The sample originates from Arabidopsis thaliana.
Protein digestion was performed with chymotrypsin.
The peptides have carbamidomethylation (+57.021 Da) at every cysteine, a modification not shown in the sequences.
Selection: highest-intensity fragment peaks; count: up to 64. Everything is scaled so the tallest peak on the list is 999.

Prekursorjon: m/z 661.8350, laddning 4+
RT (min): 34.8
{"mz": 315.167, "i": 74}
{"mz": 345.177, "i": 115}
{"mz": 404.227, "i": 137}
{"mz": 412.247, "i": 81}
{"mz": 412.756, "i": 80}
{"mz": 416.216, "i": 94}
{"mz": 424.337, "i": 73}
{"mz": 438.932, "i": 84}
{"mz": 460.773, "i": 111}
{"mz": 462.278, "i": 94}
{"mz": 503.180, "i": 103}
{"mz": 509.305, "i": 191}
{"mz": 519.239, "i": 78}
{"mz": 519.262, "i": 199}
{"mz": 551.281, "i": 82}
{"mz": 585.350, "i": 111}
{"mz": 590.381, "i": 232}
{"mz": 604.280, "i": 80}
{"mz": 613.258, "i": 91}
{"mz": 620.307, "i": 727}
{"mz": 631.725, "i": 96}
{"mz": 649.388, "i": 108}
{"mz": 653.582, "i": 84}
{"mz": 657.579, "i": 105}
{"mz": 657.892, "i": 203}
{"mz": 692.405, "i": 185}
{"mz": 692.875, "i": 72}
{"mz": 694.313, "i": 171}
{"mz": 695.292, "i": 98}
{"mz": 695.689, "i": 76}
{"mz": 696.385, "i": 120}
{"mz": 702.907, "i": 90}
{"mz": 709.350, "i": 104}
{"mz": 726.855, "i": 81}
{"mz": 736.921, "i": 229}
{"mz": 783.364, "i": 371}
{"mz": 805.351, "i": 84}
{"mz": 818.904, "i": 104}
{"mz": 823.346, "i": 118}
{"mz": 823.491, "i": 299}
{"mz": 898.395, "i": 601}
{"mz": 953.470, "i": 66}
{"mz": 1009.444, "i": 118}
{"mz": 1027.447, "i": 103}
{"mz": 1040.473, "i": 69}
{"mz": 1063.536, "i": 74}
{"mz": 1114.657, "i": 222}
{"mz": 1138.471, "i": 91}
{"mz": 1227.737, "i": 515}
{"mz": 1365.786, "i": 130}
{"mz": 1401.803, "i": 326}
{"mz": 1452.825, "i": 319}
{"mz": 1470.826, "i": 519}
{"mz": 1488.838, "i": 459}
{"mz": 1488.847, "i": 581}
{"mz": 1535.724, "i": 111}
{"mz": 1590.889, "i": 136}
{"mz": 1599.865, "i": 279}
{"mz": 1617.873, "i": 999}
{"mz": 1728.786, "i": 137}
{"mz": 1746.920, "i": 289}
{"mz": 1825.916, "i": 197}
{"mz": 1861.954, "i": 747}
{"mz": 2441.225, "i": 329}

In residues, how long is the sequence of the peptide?
Residues: 23.

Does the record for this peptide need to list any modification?
The answer is no.

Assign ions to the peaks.
internal DKA 315.167; internal TDK 345.177; y(3) 404.227; b(7)++ 412.247; internal TDKA 416.216; b(12)+++ 438.932; b(8)++ 460.773; b(9)++ 509.305; y(4) 519.262; y(10)-H2O++ 613.258; y(5) 620.307; precursor-NH3++++ 657.579; b(12)++ 657.892; b(13)-H2O++ 692.405; b(19)+++ 709.350; y(6) 783.364; y(14)-H2O++ 805.351; b(7) 823.491; y(7) 898.395; y(8)-H2O 1009.444; y(8) 1027.447; b(19)++ 1063.536; b(10) 1114.657; y(9)-H2O 1138.471; b(11) 1227.737; b(13) 1401.803; b(14)-H2O 1470.826; b(14) 1488.838; b(15)-H2O 1599.865; b(15) 1617.873; b(16) 1746.920; b(17) 1861.954

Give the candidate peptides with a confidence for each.
1. PKLIHPHPPPISSSEEDYTDKAW [confident, 99%]

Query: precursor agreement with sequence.
The m/z calculates to 661.8315, so the error is +5.3 ppm.

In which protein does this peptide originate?
Serine/threonine-protein phosphatase BSU1 (BSU1, Q9LR78), residues 752 to 774; it is shared, with other genes numbering 2.